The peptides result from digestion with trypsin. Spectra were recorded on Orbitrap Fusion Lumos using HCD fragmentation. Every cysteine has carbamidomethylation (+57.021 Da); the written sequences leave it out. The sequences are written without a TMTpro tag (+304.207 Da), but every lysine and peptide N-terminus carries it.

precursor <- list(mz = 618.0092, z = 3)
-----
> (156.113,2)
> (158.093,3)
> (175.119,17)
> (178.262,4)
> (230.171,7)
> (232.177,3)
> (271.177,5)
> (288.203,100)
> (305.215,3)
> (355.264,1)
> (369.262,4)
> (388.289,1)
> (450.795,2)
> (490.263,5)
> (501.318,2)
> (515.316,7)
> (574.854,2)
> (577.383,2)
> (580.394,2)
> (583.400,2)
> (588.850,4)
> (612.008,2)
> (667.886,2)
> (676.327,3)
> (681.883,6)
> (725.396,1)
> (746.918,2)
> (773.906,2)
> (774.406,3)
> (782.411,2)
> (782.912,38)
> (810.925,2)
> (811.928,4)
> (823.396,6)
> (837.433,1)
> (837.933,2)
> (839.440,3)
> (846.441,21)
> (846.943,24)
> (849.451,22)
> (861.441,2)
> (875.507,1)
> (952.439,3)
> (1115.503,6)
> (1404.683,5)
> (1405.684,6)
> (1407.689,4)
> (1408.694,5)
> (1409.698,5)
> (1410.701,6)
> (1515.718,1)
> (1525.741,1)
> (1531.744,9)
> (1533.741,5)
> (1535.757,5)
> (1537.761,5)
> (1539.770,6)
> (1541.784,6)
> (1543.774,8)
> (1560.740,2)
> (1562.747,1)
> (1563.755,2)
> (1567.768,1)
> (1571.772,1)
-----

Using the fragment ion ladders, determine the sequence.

In neutral form, the 3+ precursor at m/z 618.0092 has a mass of 1851.006 Da.

Here is the y series, read from the C-terminus and starting from water plus a proton (19.018):
y1 175.119: +156.101 = R
y2 288.203: +113.084 = L/I
y4 490.263: +202.060 = perhaps A + M, or D + S (order unknown)
y ion 676.327: +186.064 = perhaps W, or A + D, or E + G (order unknown)
y ion 823.396: +147.069 = F
y ion 952.439: +129.043 = E
y ion 1115.503: +163.064 = Y
Between the last y ion and the whole peptide (MH+): 736.51 = K(+304.21) with the terminal +304.21

Partial sequence: KYEF[186.064 Da][202.060 Da]LR. I and L are not distinguished.

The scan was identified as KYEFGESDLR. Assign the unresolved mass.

186.064: GE, 186.064 by calculation
202.060: SD, 202.059 by calculation
Its calculated mass is 1851.002 Da, and the precursor gives 1851.006.

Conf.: almost certain, 99%
Annotation: 158.093 y1-NH3, 175.119 y1, 271.177 y2-NH3, 288.203 y2, 305.215 intact tag, 369.262 b1^2, 450.795 b2^2, 490.263 y4, 515.316 b3^2, 588.850 b4^2, 612.008 precursor-H2O^3, 676.327 y6, 681.883 b6^2, 725.396 b7^2, 773.906 b8-H2O^2, 774.406 b8-NH3^2, 782.912 b8^2, 823.396 y7, 952.439 y8, 1115.503 y9